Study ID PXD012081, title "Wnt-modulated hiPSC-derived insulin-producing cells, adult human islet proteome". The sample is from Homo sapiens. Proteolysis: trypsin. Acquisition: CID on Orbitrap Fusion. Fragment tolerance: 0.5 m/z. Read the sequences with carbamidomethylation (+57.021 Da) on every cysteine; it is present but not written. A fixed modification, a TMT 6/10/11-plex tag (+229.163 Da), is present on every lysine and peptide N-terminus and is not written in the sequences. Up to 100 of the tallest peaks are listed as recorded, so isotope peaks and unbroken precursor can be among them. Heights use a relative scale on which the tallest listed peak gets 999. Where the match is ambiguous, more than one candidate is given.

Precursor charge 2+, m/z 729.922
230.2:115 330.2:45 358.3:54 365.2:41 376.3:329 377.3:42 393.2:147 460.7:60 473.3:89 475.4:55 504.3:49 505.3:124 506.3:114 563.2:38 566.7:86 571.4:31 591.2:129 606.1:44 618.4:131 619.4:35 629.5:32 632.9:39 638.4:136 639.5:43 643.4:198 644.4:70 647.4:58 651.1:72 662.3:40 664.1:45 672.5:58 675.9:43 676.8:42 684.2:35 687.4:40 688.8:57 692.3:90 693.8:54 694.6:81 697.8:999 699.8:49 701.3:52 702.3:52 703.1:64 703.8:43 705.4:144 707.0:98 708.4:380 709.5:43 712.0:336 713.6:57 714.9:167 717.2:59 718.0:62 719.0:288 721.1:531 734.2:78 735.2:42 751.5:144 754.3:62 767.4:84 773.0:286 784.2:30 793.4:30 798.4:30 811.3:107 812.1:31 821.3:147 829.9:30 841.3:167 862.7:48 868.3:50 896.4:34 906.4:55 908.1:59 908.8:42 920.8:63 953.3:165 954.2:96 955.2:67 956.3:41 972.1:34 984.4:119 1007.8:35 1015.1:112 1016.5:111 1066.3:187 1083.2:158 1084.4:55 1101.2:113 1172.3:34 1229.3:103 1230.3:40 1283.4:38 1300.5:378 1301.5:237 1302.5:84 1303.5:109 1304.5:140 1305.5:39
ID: GAFLSYSQK
Match confidence: 0.99
Mods: only the fixed ones | Chemical formula: C62[13C]8H109N13[15N]2O18 | Cleavages seen: 6 of 8 | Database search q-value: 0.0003 | Measured neutral mass: 1457.829 Da | Stretches of unproven order: G1-F3
Explained peaks: a2 330.2, y1 376.3, y1 isotope 377.3, y2 504.3, b3 505.3, y3 591.2, b4 618.4, b4 isotope 619.4, b5-H2O 687.4, b5 705.4, p-H2O++ 721.1, y4 754.3, y5 841.3, b6 868.3